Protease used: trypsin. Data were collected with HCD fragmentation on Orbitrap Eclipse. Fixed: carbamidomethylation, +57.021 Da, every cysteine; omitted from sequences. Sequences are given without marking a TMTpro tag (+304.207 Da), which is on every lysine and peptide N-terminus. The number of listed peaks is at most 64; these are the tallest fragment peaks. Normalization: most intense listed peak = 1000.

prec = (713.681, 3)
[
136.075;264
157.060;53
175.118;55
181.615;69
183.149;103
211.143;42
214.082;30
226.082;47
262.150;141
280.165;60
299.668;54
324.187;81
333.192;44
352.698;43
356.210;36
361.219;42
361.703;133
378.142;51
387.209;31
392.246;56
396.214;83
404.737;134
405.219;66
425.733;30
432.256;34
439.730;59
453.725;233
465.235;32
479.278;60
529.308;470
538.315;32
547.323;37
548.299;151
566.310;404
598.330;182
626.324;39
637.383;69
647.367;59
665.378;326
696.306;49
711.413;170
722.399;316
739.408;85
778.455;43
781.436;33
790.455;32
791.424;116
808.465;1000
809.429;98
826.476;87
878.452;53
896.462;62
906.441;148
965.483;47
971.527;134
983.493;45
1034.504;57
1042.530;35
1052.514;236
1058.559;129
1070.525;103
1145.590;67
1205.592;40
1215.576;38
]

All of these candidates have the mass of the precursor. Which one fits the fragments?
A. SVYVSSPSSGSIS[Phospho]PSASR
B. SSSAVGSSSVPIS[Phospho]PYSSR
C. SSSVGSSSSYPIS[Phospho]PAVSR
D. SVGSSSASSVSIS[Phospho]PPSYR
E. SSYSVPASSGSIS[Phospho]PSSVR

The answer is C, SSSVGSSSSYPIS[Phospho]PAVSR. b and y ion matches: 4 for A, 5 for B, 17 for C, 4 for D and 4 for E.

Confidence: 99%
Peaks accounted for:
136.08  Imm-Y
175.12  y1
183.15  int. PI-CO
211.14  int. PI
262.15  y2
299.67  y6-H3PO4 2+
356.21  y7-H3PO4 2+
361.22  y3
378.14  int. PIS[Phospho]
392.25  b1
404.74  y8-H3PO4 2+
432.26  y4
453.73  y8 2+
479.28  b2
529.31  y5
538.32  a3
548.30  b3-H2O
566.31  b3
598.33  y6-H3PO4
637.38  a4
647.37  b4-H2O
665.38  b4
696.31  y6
711.41  y7-H3PO4
722.40  b5
781.44  a6
791.42  b6-H2O
808.47  y8-H3PO4
809.43  b6
878.45  b7-H2O
896.46  b7
906.44  y8
965.48  b8-H2O
971.53  y9-H3PO4
983.49  b8
1042.53  a9
1052.51  b9-H2O
1058.56  y10-H3PO4
1070.53  b9
1145.59  y11-H3PO4
1215.58  b10-H2O